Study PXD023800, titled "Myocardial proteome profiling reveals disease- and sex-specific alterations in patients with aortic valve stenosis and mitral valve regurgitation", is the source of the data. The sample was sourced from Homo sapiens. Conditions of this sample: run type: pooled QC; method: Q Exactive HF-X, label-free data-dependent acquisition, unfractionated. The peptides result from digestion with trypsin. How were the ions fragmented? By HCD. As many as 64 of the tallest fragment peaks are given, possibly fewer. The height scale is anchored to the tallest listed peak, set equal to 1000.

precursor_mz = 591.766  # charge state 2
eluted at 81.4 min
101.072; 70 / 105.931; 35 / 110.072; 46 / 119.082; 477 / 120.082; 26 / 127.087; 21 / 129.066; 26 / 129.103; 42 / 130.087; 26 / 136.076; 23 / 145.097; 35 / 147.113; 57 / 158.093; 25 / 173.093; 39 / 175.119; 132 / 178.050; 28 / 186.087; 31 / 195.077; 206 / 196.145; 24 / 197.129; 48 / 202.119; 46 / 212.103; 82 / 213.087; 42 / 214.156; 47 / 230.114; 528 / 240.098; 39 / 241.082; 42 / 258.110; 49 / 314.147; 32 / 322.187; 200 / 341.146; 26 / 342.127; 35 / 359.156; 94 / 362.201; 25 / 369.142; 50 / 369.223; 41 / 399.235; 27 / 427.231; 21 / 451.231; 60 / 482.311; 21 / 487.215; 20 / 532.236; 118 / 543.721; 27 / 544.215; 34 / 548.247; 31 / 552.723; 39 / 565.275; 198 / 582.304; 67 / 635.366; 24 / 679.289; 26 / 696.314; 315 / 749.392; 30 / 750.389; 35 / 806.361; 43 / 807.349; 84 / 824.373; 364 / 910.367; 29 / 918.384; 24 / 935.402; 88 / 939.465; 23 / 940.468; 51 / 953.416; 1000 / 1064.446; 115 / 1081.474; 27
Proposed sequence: TQEQMNEFR - firm
Modified residues: none | Formula: C48H75N15O18S | Calculated mass: 1181.5135 Da | Bond coverage: 8 of 8 | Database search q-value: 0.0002 | Protein's organism: Homo sapiens | Neutral mass: 1181.517 Da
Explained peaks: immonium Q (101.07); immonium F (120.08); y1-NH3 (158.09); y1 (175.12); a2 (202.12); b2-H2O (212.10); b2-NH3 (213.09); b2 (230.11); internal QE-H2O (240.10); internal QE (258.11); y2 (322.19); b3-H2O (341.15); b3-NH3 (342.13); b3 (359.16); y3 (451.23); b4 (487.22); y8-H2O 2+ (532.24); y4-NH3 (548.25); y4 (565.28); y5-NH3 (679.29); y5 (696.31); y6-H2O (806.36); y6-NH3 (807.35); y6 (824.37); y7-H2O (935.40); y7 (953.42); y8-NH3 (1064.45); y8 (1081.47)